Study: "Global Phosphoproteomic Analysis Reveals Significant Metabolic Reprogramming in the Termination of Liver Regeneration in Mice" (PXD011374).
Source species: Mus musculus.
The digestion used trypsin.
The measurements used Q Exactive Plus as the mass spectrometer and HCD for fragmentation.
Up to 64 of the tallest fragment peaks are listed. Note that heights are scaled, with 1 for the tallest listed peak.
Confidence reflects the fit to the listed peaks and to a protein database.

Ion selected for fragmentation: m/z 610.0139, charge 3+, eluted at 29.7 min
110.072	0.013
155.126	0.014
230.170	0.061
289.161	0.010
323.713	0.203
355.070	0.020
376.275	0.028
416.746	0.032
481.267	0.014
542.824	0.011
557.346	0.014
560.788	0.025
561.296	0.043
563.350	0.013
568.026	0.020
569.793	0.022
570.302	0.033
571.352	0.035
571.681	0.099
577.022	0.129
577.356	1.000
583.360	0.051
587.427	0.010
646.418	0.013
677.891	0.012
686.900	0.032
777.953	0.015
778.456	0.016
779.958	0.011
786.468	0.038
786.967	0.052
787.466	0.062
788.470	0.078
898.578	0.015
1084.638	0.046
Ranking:
* [TMT6plex]-K[TMT6plex]LS[Phospho]EADNRK[TMT6plex]: 99%
PTMs: a TMT 6/10/11-plex tag on the N-terminus, a TMT 6/10/11-plex tag on K1, phosphorylation on S3 and a TMT 6/10/11-plex tag on K9; Calculated mass: 1827.0224 Da; Precursor mass error: -1.4 ppm; Backbone bonds with an ion: 5 of 8; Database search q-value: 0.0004; Organism: Mus musculus; Measured neutral mass: 1827.020 Da
Ions assigned:
intact tag: 230.170
y3 2+: 323.713
y1: 376.275
y5 2+: 416.746
y6 2+: 481.267
b6-H3PO4 2+: 542.824
prec-H3PO4 3+: 577.356
b1: 587.427
y3: 646.418
b8-H3PO4 2+: 677.891
b4-H3PO4: 898.578
b6-H3PO4: 1084.638